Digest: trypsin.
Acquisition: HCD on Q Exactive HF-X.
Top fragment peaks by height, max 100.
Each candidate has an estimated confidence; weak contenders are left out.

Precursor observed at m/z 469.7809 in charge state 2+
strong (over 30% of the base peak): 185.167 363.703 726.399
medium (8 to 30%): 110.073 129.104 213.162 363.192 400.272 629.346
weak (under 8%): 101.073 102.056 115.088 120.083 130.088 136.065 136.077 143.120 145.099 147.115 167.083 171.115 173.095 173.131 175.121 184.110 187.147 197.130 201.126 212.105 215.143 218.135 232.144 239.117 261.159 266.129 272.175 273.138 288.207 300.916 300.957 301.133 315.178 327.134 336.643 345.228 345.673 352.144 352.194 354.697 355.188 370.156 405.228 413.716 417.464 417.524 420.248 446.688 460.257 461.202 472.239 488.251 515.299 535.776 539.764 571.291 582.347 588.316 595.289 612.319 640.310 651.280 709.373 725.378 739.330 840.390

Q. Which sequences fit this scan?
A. VIPNDKPR 99%

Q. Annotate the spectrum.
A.
y6²⁺	363.70
y6	726.40
a2	185.17
y5	629.35
b2	213.16
y3	400.27
y4	515.30
y6-NH3²⁺	355.19
y1	175.12
y2	272.18
PN internal	212.11
PND internal	327.13
y5²⁺	315.18
y6-NH3	709.37
y7²⁺	420.25
y6-H2O²⁺	354.70
y5-NH3	612.32
PN-CO internal	184.11

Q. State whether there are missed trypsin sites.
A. Count: 0.

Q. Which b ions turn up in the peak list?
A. b2.

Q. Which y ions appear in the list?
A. y1, y2, y3, y4, y5, y6 and y7.

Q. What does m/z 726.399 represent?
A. m/z 726.399: y6, the last 6 residues (PNDKPR), charge 1+.